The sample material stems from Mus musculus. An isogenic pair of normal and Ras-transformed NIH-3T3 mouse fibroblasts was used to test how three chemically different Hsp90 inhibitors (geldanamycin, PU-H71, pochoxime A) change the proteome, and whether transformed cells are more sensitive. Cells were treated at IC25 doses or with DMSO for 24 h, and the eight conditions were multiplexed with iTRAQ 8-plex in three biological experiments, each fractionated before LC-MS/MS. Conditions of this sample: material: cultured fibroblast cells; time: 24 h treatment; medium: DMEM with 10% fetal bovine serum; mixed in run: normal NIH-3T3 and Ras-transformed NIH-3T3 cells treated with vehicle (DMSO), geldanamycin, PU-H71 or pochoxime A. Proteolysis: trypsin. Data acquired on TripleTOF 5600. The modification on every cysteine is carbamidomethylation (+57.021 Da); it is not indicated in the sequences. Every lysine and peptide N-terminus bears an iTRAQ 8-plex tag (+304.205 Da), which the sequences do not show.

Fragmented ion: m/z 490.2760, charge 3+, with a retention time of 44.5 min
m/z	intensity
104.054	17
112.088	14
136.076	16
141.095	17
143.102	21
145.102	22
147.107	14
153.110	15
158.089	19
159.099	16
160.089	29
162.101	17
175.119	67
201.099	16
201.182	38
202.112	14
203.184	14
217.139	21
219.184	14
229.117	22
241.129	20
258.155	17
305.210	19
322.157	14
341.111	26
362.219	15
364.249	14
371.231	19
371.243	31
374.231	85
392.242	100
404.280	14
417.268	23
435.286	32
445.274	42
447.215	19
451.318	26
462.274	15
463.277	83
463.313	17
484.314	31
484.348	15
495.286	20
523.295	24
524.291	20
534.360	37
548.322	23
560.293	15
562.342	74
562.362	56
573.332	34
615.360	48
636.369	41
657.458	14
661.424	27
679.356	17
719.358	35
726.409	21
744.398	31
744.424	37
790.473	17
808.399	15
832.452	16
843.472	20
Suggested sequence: SAVVEMLIM[Oxidation]R
Confidence: 0.95
Next best: none found
Calculated mass: 1467.8096 Da | Cleavages seen: 8 of 9 | Species: Mus musculus | Order taken from the database: none
Explained peaks:
y1 +R 175.119
y2 +M[Oxidation] 322.157
y4 +LI 548.322
y5 +M 679.356
y6 +E 808.399
b1 +S 392.242
b2 +A 463.277
b3 +V 562.342
b4 +V 661.424
b5 +E 790.473
y2-CH4SO 258.155
y5-CH4SO 615.360
y7-CH4SO 843.472
b2-H2O 445.274
a1 364.249
a2 435.286
a3 534.360
imm. M 104.054
imm. R-NH3 112.088
tag ion 305.210